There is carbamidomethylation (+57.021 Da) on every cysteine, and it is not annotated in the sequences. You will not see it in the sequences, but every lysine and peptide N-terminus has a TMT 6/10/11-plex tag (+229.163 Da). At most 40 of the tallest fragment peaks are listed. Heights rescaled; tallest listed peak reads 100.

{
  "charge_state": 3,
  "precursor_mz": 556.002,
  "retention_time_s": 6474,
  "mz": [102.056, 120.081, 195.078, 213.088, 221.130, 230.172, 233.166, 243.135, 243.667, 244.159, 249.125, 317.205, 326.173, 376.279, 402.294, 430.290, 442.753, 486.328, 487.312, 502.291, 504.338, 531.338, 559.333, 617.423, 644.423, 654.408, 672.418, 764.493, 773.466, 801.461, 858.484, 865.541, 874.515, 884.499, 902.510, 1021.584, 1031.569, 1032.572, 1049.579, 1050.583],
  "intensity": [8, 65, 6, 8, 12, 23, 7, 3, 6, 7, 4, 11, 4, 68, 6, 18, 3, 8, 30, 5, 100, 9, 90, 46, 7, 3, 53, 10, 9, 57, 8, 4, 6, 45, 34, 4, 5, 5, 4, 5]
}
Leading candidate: SIELETFLQK [99%]
Bond coverage: 9 of 9
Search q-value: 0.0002
Protein: UTP--glucose-1-phosphate uridylyltransferase (Dhaf_4514, B8FWL7)
Organism: Desulfitobacterium hafniense
Observed mass: 1664.984 Da
Order taken from the database: none
What each peak is: 102.056 -> imm. E; 120.081 -> imm. F; 221.130 -> int(TF-CO); 230.172 -> tag ion; 243.135 -> int(IE); 244.159 -> y2-NH3++; 249.125 -> int(TF); 317.205 -> b1; 376.279 -> y1; 402.294 -> a2; 430.290 -> b2; 486.328 -> y2-H2O; 487.312 -> y2-NH3; 504.338 -> y2; 531.338 -> a3; 559.333 -> b3; 617.423 -> y3; 644.423 -> a4; 654.408 -> b4-H2O; 672.418 -> b4; 764.493 -> y4; 773.466 -> a5; 801.461 -> b5; 865.541 -> y5; 874.515 -> a6; 884.499 -> b6-H2O; 902.510 -> b6; 1021.584 -> a7; 1031.569 -> b7-H2O; 1032.572 -> b7-H2O isotope; 1049.579 -> b7; 1050.583 -> b7 isotope

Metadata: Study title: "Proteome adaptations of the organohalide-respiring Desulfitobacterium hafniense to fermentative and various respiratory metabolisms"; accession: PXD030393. The sample originates from Desulfitobacterium hafniense DCB-2. Sample conditions: strain: DCB-2; material: cells; extract: OFF-Gel peptide fraction; fraction: 02. Cleaved with trypsin. These are HCD spectra acquired on Orbitrap Fusion Lumos.